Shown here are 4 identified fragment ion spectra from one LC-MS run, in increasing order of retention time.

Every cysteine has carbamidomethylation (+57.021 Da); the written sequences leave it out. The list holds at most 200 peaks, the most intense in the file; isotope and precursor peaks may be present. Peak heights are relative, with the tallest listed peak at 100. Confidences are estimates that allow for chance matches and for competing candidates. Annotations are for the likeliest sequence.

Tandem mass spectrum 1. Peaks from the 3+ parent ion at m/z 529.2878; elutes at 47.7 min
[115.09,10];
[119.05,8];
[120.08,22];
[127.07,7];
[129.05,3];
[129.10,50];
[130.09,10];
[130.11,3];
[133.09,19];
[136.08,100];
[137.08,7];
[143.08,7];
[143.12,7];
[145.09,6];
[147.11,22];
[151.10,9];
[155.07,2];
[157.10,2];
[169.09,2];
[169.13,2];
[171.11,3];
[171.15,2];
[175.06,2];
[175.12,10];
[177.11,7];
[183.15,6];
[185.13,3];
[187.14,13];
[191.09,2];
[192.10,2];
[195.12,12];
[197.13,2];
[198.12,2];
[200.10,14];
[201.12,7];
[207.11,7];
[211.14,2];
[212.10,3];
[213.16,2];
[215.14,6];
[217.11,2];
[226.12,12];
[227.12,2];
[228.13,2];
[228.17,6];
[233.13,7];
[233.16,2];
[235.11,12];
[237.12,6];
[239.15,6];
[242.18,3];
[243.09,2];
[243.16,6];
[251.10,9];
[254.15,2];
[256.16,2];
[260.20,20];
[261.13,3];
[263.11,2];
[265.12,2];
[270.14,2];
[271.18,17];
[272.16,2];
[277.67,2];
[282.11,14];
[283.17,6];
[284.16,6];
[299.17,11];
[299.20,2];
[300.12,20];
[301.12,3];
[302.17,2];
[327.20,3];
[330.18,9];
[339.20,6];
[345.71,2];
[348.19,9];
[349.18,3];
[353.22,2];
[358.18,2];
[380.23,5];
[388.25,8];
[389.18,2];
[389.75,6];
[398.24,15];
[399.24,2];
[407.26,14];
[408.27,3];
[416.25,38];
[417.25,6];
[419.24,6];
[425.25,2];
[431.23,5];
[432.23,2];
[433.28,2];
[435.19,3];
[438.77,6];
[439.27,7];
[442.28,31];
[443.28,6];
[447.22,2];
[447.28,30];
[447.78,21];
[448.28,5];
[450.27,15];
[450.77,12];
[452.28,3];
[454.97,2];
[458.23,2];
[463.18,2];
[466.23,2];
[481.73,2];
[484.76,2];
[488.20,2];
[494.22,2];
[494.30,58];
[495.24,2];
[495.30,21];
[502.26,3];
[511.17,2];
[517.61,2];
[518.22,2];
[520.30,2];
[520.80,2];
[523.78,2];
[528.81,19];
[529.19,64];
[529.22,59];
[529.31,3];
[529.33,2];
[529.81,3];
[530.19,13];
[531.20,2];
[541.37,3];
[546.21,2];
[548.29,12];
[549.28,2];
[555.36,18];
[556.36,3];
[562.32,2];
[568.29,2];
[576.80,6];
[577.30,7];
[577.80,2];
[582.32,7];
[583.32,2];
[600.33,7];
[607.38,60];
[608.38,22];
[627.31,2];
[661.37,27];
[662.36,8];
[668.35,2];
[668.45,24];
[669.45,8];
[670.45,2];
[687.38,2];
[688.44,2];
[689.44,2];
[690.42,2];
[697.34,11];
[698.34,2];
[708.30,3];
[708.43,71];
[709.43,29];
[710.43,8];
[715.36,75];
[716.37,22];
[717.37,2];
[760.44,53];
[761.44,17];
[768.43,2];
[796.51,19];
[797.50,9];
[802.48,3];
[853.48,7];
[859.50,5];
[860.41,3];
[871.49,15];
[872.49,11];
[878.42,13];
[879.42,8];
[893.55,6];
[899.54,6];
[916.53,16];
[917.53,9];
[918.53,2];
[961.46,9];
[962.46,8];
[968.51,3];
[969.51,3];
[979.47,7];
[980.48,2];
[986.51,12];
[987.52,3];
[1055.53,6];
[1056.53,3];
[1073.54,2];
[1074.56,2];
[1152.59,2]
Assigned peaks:
| m/z | ion |
|---|---|
| 147.11 | y1 |
| 260.20 | y2 |
| 407.26 | y3 |
| 494.30 | y4 |
| 607.38 | y5 |
| 708.43 | y6 |
| 871.49 | y7 |
| 986.51 | y8 |
| 1073.54 | y9 |
| 228.17 | b2 |
| 416.25 | b4 |
| 600.33 | b6 |
| 715.36 | b7 |
| 358.18 | b7^2 |
| 878.42 | b8 |
| 979.47 | b9 |
| 129.10 | y1-H2O |
| 130.09 | y1-NH3 |
| 242.18 | y2-H2O |
| 690.42 | y6-H2O |
| 345.71 | y6-H2O^2 |
| 853.48 | y7-H2O |
| 968.51 | y8-H2O |
| 484.76 | y8-H2O^2 |
| 1055.53 | y9-H2O |
| 1152.59 | y10-H2O |
| 576.80 | y10-H2O^2 |
| 211.14 | b2-NH3 |
| 398.24 | b4-H2O |
| 582.32 | b6-H2O |
| 697.34 | b7-H2O |
| 860.41 | b8-H2O |
| 961.46 | b9-H2O |
| 388.25 | a4 |
| 187.14 | internal-TL-CO |
| 197.13 | internal-TL-H2O |
| 201.12 | internal-LS |
| 207.11 | internal-SF-CO |
| 215.14 | internal-TL |
| 235.11 | internal-SF |
| 237.12 | internal-YT-CO |
| 265.12 | internal-YT |
| 282.11 | internal-PSD-H2O |
| 284.16 | internal-TLS-H2O |
| 300.12 | internal-PSD |
| 302.17 | internal-TLS |
| 330.18 | internal-LSF-H2O |
| 348.19 | internal-LSF |
| 463.18 | internal-PSDY |
| 120.08 | imm(F) |
| 136.08 | imm(Y) |
| 130.11 | y1-H2O isotope |
| 137.08 | imm(Y) isotope |
| 301.12 | internal-PSD isotope |
| 408.27 | y3 isotope |
| 417.25 | b4 isotope |
| 495.30 | y4 isotope |
| 577.30 | y10-H2O^2 isotope |
| 577.80 | y10-H2O^2 2nd isotope |
| 583.32 | b6-H2O isotope |
| 608.38 | y5 isotope |
| 698.34 | b7-H2O isotope |
| 709.43 | y6 isotope |
| 710.43 | y6 2nd isotope |
| 716.37 | b7 isotope |
| 717.37 | b7 2nd isotope |
| 872.49 | y7 isotope |
| 879.42 | b8 isotope |
| 962.46 | b9-H2O isotope |
| 969.51 | y8-H2O isotope |
| 980.48 | b9 isotope |
| 987.52 | y8 isotope |
| 1056.53 | y9-H2O isotope |
Shortlist: {"KVSTPSDYTLSFLK": "confident, 99%"}

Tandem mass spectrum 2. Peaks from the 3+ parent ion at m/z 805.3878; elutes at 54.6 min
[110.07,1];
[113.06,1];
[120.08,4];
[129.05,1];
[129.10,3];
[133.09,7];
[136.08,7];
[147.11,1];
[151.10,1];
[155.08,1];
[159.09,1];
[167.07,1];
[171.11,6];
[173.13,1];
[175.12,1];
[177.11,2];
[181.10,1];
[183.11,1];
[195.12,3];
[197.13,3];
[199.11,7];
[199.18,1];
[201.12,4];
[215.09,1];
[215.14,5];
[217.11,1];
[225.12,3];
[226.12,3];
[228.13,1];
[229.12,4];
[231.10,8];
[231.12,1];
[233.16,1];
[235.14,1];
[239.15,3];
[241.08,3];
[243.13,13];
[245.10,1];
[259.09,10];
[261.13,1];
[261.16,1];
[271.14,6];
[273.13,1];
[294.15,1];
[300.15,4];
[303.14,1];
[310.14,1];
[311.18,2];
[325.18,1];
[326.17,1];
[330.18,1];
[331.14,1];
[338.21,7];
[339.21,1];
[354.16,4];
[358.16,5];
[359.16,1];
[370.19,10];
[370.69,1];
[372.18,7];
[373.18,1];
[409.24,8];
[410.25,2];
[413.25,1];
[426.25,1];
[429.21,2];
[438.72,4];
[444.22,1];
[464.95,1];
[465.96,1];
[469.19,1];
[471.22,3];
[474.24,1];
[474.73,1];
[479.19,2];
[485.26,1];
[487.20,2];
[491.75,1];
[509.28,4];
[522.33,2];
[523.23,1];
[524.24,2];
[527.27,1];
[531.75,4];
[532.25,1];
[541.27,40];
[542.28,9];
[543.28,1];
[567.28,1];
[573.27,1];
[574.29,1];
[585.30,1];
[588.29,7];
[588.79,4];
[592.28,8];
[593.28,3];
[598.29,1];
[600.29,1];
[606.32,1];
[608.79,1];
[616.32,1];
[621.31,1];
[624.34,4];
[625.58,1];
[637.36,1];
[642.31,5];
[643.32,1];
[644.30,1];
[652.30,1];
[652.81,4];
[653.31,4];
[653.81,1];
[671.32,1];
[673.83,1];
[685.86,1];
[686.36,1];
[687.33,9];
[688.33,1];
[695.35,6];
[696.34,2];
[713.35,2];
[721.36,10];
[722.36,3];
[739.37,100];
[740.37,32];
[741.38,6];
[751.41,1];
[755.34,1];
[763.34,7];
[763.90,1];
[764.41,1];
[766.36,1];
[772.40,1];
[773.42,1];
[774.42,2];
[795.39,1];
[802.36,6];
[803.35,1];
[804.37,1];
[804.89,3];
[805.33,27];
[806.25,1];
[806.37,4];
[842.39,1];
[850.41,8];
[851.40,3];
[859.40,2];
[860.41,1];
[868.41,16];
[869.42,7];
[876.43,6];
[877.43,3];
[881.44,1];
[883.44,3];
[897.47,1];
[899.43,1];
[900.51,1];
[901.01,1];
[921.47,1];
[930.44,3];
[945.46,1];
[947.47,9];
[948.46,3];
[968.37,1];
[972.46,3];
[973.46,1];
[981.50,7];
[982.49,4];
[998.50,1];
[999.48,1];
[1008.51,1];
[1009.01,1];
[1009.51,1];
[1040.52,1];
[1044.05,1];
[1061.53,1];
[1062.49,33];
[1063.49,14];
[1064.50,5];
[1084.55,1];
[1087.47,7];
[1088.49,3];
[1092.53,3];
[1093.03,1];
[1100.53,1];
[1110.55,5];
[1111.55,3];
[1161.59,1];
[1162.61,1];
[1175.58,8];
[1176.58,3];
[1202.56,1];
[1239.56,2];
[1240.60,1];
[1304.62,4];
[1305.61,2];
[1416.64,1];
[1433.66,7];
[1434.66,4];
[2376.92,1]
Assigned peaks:
| m/z | ion |
|---|---|
| 231.10 | y2 |
| 444.22 | y4 |
| 541.27 | y5 |
| 271.14 | y5^2 |
| 642.31 | y6 |
| 739.37 | y7 |
| 370.19 | y7^2 |
| 868.41 | y8 |
| 981.50 | y9 |
| 1110.55 | y10 |
| 883.44 | y16^2 |
| 479.19 | b4 |
| 592.28 | b5 |
| 763.34 | b7 |
| 876.43 | b8 |
| 947.47 | b9 |
| 1062.49 | b10 |
| 1175.58 | b11 |
| 1304.62 | b12 |
| 1433.66 | b13 |
| 1092.53 | b20^2 |
| 524.24 | y5-NH3 |
| 721.36 | y7-H2O |
| 850.41 | y8-H2O |
| 585.30 | b6-CH4SO |
| 859.40 | b8-NH3 |
| 930.44 | b9-NH3 |
| 998.50 | b10-CH4SO |
| 1416.64 | b13-NH3 |
| 155.08 | internal-PG |
| 171.11 | internal-LG |
| 181.10 | internal-PT-H2O |
| 199.11 | internal-PT |
| 201.12 | internal-DL-CO |
| 215.14 | internal-LE-CO |
| 225.12 | internal-LE-H2O |
| 228.13 | internal-NL |
| 229.12 | internal-DL |
| 241.08 | internal-EE-H2O |
| 243.13 | internal-LE |
| 245.10 | internal-PM[+15.9949] |
| 259.09 | internal-EE |
| 300.15 | internal-LAD |
| 311.18 | internal-PGR |
| 354.16 | internal-LEE-H2O |
| 358.16 | internal-DLE |
| 372.18 | internal-LEE |
| 485.26 | internal-LEEL |
| 487.20 | internal-DLEE |
| 509.28 | internal-PTPGR |
| 136.08 | imm(Y) |
| 359.16 | internal-DLE isotope |
| 370.69 | y7^2 isotope |
| 373.18 | internal-LEE isotope |
| 542.28 | y5 isotope |
| 543.28 | y5 2nd isotope |
| 593.28 | b5 isotope |
| 643.32 | y6 isotope |
| 722.36 | y7-H2O isotope |
| 740.37 | y7 isotope |
| 741.38 | y7 2nd isotope |
| 851.40 | y8-H2O isotope |
| 860.41 | b8-NH3 isotope |
| 869.42 | y8 isotope |
| 877.43 | b8 isotope |
| 948.46 | b9 isotope |
| 982.49 | y9 isotope |
| 1063.49 | b10 isotope |
| 1093.03 | b20^2 isotope |
| 1111.55 | y10 isotope |
| 1176.58 | b11 isotope |
| 1305.61 | b12 isotope |
| 1434.66 | b13 isotope |
Shortlist: {"YPM[+15.9949]ALGNLADLEELEPTPGRPD": "confident, 98%"}

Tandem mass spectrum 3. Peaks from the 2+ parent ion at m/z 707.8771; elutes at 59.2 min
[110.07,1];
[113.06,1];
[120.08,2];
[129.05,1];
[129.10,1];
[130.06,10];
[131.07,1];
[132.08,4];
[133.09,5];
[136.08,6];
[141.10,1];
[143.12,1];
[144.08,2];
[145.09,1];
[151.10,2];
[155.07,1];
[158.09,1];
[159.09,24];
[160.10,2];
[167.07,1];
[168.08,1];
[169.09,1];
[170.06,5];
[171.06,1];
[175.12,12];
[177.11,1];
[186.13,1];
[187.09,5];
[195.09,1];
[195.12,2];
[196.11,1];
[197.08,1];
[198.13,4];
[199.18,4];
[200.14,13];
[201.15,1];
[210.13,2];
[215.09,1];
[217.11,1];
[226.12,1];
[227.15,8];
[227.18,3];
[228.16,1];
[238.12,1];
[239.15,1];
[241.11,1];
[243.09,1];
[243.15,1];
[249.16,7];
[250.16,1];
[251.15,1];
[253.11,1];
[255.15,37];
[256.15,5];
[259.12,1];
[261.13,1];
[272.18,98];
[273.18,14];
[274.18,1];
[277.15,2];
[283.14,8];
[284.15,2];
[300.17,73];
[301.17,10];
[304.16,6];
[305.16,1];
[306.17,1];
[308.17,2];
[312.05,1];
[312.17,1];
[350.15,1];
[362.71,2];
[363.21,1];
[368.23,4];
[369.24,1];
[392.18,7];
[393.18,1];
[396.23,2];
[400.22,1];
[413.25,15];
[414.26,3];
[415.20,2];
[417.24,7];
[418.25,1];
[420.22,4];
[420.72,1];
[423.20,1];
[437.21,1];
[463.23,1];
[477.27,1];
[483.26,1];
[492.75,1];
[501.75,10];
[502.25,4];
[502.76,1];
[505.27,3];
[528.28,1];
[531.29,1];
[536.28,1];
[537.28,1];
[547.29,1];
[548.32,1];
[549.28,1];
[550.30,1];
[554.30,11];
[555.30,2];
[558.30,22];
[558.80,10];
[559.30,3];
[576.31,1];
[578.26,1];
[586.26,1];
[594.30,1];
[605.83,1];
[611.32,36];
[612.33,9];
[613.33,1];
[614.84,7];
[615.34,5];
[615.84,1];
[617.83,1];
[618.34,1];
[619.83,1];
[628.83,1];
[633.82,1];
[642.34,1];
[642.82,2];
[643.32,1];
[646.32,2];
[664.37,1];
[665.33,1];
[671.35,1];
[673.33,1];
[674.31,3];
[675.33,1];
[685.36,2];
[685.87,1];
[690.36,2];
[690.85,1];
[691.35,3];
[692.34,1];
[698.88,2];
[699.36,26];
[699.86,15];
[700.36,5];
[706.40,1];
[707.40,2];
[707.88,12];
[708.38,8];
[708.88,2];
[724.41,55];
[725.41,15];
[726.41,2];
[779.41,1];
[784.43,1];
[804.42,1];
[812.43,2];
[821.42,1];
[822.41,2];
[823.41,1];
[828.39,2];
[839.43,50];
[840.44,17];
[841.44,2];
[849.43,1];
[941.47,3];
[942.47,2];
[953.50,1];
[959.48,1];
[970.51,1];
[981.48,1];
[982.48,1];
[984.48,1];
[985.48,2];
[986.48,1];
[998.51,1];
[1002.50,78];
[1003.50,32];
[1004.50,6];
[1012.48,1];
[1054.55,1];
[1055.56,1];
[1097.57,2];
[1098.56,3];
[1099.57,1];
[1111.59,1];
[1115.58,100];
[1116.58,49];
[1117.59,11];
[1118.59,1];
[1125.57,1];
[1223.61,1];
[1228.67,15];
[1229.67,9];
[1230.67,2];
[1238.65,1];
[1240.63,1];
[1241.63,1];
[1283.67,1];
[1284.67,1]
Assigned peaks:
| m/z | ion |
|---|---|
| 175.12 | y1 |
| 304.16 | y2 |
| 417.24 | y3 |
| 554.30 | y4 |
| 611.32 | y5 |
| 724.41 | y6 |
| 362.71 | y6^2 |
| 839.43 | y7 |
| 420.22 | y7^2 |
| 1002.50 | y8 |
| 501.75 | y8^2 |
| 1115.58 | y9 |
| 558.30 | y9^2 |
| 1228.67 | y10 |
| 614.84 | y10^2 |
| 300.17 | b2 |
| 413.25 | b3 |
| 691.35 | b5 |
| 998.51 | b8 |
| 1111.59 | b9 |
| 1240.63 | b10 |
| 158.09 | y1-NH3 |
| 400.22 | y3-NH3 |
| 537.28 | y4-NH3 |
| 594.30 | y5-NH3 |
| 821.42 | y7-H2O |
| 822.41 | y7-NH3 |
| 985.48 | y8-NH3 |
| 492.75 | y8-H2O^2 |
| 1097.57 | y9-H2O |
| 1098.56 | y9-NH3 |
| 549.28 | y9-H2O^2 |
| 605.83 | y10-H2O^2 |
| 673.33 | b5-H2O |
| 547.29 | b9-H2O^2 |
| 272.18 | a2 |
| 970.51 | a8 |
| 698.88 | precursor-H2O^2 |
| 699.36 | precursor-NH3^2 |
| 707.88 | precursor^2 |
| 195.09 | internal-GH |
| 199.18 | internal-LL-CO |
| 227.18 | internal-LL |
| 249.16 | internal-LY-CO |
| 251.15 | internal-HL |
| 277.15 | internal-LY |
| 308.17 | internal-LGH |
| 392.18 | internal-LYD |
| 423.20 | internal-DLGH |
| 437.21 | internal-GHLE |
| 505.27 | internal-LLYD |
| 110.07 | imm(H) |
| 136.08 | imm(Y) |
| 159.09 | imm(W) |
| 160.10 | imm(W) isotope |
| 250.16 | internal-LY-CO isotope |
| 273.18 | a2 isotope |
| 274.18 | a2 2nd isotope |
| 301.17 | b2 isotope |
| 305.16 | y2 isotope |
| 363.21 | y6^2 isotope |
| 393.18 | internal-LYD isotope |
| 414.26 | b3 isotope |
| 418.25 | y3 isotope |
| 420.72 | y7^2 isotope |
| 502.25 | y8^2 isotope |
| 502.76 | y8^2 2nd isotope |
| 555.30 | y4 isotope |
| 558.80 | y9^2 isotope |
| 559.30 | y9^2 2nd isotope |
| 612.33 | y5 isotope |
| 613.33 | y5 2nd isotope |
| 615.34 | y10^2 isotope |
| 615.84 | y10^2 2nd isotope |
| 699.86 | precursor-NH3^2 isotope |
| 700.36 | precursor-NH3^2 2nd isotope |
| 708.38 | precursor^2 isotope |
| 708.88 | precursor^2 2nd isotope |
| 725.41 | y6 isotope |
| 726.41 | y6 2nd isotope |
| 823.41 | y7-NH3 isotope |
| 840.44 | y7 isotope |
| 841.44 | y7 2nd isotope |
| 986.48 | y8-NH3 isotope |
| 1003.50 | y8 isotope |
| 1004.50 | y8 2nd isotope |
| 1099.57 | y9-NH3 isotope |
| 1116.58 | y9 isotope |
| 1117.59 | y9 2nd isotope |
| 1118.59 | y9 3rd isotope |
| 1229.67 | y10 isotope |
| 1230.67 | y10 2nd isotope |
| 1241.63 | b10 isotope |
Shortlist: {"WLLYDLGHLER": "confident, 99%"}

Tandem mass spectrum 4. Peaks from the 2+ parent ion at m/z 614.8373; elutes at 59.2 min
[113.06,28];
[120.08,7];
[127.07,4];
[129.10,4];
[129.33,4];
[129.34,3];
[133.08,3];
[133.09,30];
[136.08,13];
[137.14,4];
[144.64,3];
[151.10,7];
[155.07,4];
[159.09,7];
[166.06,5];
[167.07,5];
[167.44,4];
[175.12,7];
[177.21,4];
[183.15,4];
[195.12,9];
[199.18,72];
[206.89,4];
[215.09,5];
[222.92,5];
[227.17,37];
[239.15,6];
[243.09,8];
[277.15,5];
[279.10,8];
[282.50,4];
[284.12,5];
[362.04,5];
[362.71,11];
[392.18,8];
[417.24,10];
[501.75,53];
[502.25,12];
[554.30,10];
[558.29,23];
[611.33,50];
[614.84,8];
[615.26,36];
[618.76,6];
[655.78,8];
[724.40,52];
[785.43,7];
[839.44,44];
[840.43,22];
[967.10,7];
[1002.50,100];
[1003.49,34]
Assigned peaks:
| m/z | ion |
|---|---|
| 175.12 | y1 |
| 417.24 | y3 |
| 554.30 | y4 |
| 611.33 | y5 |
| 724.40 | y6 |
| 362.71 | y6^2 |
| 839.44 | y7 |
| 1002.50 | y8 |
| 501.75 | y8^2 |
| 558.29 | y9^2 |
| 227.17 | b2 |
| 199.18 | a2 |
| 614.84 | precursor^2 |
| 277.15 | internal-LY |
| 279.10 | internal-YD |
| 392.18 | internal-LYD |
| 136.08 | imm(Y) |
| 502.25 | y8^2 isotope |
| 840.43 | y7 isotope |
| 1003.49 | y8 isotope |
Shortlist: {"LLYDLGHLER": "confident, 99%"}

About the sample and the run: Sample source (organism): Homo sapiens. Fragmented by HCD.